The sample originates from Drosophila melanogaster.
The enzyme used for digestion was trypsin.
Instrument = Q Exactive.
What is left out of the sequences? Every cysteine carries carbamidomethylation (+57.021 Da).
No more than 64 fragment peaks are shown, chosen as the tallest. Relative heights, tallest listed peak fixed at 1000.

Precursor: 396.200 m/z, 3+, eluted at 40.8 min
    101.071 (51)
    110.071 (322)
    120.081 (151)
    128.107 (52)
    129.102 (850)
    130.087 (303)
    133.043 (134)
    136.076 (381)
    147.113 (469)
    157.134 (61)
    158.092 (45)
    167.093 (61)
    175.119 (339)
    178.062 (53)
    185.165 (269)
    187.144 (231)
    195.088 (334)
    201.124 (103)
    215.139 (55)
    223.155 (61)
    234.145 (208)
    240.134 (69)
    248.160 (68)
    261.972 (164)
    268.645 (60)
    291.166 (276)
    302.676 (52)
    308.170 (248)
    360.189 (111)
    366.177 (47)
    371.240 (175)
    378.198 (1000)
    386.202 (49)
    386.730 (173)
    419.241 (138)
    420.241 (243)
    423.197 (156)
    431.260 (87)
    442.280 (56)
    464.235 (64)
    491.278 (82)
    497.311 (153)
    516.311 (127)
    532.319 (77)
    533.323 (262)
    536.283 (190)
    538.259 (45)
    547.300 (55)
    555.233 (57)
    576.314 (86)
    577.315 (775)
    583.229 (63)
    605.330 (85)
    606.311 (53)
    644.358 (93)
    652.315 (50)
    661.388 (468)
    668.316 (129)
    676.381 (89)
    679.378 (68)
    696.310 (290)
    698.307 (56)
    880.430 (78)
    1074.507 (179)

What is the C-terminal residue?
Lysine, K.

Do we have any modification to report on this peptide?
No reportable modification.

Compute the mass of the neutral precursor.
1185.578 Da, calculated as (m/z − 1.00728) × 3.

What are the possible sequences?
IGHLDCISGSK
Estimated confidence: 0.99

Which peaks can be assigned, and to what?
y1 +K at 147.113, y2 +S at 234.145, y3 +G at 291.166, y4 +S at 378.198, y5 +I at 491.278, b3 +IGH at 308.170, b5 +LD at 536.283, b5++ at 268.645, b6 +C at 696.310, y1-H2O at 129.102, y1-NH3 at 130.087, y4-H2O at 360.189, a6 at 668.316, int(HLD) at 366.177, int(GHLD) at 423.197, imm(H) at 110.071, imm(C(cam)) at 133.043

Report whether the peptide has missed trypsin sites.
The peptide contains none.